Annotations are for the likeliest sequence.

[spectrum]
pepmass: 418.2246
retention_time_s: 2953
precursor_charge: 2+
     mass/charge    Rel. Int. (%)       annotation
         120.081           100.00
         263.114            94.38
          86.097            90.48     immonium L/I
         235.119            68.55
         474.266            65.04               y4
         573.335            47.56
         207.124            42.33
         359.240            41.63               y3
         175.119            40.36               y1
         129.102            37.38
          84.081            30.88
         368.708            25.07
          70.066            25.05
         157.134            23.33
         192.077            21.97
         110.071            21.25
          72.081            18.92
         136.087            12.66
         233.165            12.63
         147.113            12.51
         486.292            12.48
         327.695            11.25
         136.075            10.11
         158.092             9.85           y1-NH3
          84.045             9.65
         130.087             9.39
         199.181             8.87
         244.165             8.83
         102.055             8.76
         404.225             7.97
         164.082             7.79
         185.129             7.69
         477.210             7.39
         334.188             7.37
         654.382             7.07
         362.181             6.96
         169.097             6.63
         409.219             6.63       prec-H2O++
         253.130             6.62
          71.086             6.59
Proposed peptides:
- TLM(ox)DALR - 90%
Mods: oxidation on M3
Molecular formula: C34H62N10O12S
Calculated mass: 834.4269 Da
Intensity explained: 25%
Bond coverage: 3 of 6
Protein match: Protein ABHD12B (ABHD12B, Q7Z5M8)
Residues: 271-277
Taxon: Homo sapiens
Observed mass: 834.435 Da
Residues the ladder does not order: T1-M3, A5-L6

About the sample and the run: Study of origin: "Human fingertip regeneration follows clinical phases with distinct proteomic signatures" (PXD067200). The specimen is from Homo sapiens. Conditions of this sample: material: wound fluid; clinical group: fingertip amputation wound; treatment: silicone finger cap. Proteins were digested with trypsin. Spectra from Q Exactive HF.